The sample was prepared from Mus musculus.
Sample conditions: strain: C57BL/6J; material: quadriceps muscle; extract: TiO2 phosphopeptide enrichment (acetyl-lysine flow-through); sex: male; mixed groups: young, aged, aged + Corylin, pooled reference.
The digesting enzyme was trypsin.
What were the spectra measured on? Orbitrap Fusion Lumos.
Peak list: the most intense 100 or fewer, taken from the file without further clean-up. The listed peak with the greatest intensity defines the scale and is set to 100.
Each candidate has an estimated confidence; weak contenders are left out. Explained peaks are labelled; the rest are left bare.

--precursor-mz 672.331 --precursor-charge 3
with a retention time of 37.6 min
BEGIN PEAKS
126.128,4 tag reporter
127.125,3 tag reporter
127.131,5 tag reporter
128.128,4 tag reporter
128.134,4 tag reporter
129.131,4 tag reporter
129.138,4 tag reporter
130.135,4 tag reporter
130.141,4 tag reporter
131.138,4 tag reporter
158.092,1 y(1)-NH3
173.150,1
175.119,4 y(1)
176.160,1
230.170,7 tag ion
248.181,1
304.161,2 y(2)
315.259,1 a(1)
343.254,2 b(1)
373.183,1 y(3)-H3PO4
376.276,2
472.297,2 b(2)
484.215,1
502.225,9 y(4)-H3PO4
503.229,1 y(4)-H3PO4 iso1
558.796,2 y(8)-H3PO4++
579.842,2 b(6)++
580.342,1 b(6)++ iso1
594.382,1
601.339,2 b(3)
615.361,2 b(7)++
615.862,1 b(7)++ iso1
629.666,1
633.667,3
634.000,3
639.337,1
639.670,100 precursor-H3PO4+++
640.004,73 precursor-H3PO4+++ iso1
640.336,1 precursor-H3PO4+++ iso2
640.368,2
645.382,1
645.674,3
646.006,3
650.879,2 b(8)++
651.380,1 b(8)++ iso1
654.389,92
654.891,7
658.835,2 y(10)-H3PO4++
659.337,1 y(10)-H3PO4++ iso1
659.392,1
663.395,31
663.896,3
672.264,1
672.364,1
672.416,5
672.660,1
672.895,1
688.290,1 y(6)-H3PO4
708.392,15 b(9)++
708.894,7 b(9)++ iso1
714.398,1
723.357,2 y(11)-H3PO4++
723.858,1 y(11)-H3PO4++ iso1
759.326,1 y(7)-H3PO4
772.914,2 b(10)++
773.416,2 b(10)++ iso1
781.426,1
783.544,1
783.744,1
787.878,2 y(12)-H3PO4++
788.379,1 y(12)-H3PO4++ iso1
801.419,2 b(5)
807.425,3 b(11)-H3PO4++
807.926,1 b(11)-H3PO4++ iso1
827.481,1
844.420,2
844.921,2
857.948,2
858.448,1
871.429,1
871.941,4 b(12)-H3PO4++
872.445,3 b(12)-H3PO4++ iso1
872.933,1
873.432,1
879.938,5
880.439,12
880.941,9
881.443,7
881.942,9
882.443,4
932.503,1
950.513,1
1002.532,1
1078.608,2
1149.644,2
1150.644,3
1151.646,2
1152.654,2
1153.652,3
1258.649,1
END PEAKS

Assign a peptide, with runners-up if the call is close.
[+229.1629]-LEEAEK[+229.1629]AADES[+79.9663]ER - 0.99

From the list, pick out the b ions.
b1, b2, b3, b5, b6, b7, b8, b9 and b10.